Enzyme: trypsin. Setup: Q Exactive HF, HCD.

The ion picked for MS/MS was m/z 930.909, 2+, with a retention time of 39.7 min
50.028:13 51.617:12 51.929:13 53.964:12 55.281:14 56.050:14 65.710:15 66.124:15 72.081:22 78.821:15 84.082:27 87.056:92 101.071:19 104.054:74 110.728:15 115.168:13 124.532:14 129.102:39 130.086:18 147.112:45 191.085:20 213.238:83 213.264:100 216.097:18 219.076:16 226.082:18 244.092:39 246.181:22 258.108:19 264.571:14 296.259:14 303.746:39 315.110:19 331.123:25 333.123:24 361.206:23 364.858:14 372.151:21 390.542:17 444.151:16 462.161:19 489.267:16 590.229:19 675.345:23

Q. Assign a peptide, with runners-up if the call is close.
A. MSNEQSTSGYTWQDVK 99%

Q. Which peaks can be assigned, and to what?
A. 87.056 imm. N, 104.054 imm. M, 147.112 y1, 129.102 y1-H2O, 84.082 imm. K-NH3, 331.123 int. SNE, 333.123 b3, 361.206 y3, 675.345 y5, 246.181 y2, 72.081 imm. V, 372.151 int. NEQ, 191.085 a2, 315.110 b3-H2O, 590.229 b5, 101.071 imm. Q, 462.161 b4, 130.086 y1-NH3, 489.267 y4, 444.151 b4-H2O, 219.076 b2

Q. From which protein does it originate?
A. Nicotinamide riboside transporter PnuC (PnuC) (R53137_KAKDMLNK_00591, A0ABM9MS38), residues 1 to 16; the same sequence is also encoded elsewhere (other genes: 1).

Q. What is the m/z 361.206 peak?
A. mz=361.206; ion=y3; description=the last 3 residues (DVK), charge 1+